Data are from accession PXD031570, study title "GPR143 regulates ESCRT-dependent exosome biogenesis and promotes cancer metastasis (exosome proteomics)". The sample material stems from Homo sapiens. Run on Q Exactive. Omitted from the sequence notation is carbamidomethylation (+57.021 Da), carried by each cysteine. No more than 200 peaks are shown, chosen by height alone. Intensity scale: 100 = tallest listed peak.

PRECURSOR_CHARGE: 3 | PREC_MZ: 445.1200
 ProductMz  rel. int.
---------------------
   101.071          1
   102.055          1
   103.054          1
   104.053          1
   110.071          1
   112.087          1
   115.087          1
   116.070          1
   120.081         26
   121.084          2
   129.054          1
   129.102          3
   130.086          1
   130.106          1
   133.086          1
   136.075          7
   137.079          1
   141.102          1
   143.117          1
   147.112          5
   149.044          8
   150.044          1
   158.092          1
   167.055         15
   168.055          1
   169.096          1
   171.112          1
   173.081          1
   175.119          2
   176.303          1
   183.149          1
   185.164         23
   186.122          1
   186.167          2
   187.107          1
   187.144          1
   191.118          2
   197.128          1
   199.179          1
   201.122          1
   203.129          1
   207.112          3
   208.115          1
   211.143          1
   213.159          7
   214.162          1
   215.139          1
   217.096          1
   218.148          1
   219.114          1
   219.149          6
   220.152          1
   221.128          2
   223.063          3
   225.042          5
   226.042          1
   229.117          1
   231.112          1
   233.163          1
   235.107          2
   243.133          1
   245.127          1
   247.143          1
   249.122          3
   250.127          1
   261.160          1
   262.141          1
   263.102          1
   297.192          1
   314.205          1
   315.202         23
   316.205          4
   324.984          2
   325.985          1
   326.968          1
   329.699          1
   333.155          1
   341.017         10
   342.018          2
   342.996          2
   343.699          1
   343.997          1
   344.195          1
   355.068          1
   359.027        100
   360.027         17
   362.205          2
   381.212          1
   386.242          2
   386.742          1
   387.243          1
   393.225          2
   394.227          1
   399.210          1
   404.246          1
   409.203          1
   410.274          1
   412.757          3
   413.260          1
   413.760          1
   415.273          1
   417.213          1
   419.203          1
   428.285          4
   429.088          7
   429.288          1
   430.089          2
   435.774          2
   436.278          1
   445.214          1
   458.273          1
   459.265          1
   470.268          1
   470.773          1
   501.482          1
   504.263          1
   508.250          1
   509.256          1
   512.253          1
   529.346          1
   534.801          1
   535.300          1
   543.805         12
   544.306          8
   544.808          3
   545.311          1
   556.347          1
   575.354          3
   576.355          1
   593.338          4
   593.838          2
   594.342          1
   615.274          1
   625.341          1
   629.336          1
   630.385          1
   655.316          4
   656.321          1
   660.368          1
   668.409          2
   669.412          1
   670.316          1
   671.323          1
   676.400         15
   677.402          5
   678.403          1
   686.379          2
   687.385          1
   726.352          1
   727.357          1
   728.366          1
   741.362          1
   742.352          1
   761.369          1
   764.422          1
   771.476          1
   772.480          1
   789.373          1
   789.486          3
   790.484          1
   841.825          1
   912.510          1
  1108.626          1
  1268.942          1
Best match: unknown